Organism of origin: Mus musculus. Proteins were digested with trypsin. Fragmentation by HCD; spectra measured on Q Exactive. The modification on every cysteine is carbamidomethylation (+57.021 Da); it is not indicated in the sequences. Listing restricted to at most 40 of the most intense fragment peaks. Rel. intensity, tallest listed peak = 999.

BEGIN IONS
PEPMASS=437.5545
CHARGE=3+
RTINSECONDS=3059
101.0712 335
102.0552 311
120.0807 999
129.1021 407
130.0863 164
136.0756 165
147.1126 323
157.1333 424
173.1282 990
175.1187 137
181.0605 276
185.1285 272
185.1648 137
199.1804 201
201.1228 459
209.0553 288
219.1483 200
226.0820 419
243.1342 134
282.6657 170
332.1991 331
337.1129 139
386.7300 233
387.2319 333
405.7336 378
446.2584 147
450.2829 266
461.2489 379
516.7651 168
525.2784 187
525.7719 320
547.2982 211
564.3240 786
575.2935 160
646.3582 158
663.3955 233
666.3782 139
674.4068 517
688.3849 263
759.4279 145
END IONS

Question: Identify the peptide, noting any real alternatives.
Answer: ENQEFVNFRK
ID confidence: almost certain
Not ruled out: none found

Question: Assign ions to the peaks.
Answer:
ion	m/z
y1	147.1126
y3	450.2829
y4	564.3240
y4²⁺	282.6657
y5	663.3955
y5²⁺	332.1991
y6²⁺	405.7336
y1-H2O	129.1021
y1-NH3	130.0863
y4-NH3	547.2982
y7-H2O²⁺	461.2489
y8-H2O²⁺	525.2784
y8-NH3²⁺	525.7719
b2-H2O	226.0820
a1	102.0552
imm Q	101.0712
imm F	120.0807

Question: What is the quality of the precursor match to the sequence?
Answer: Theoretical m/z 437.5544; mass error +0.1 ppm.

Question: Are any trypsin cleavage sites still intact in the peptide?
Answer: No cut occurred after R9, so the count is 1.

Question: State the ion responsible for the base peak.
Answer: The annotation at m/z 120.0807 is imm F, which stands for the immonium ion of phenylalanine.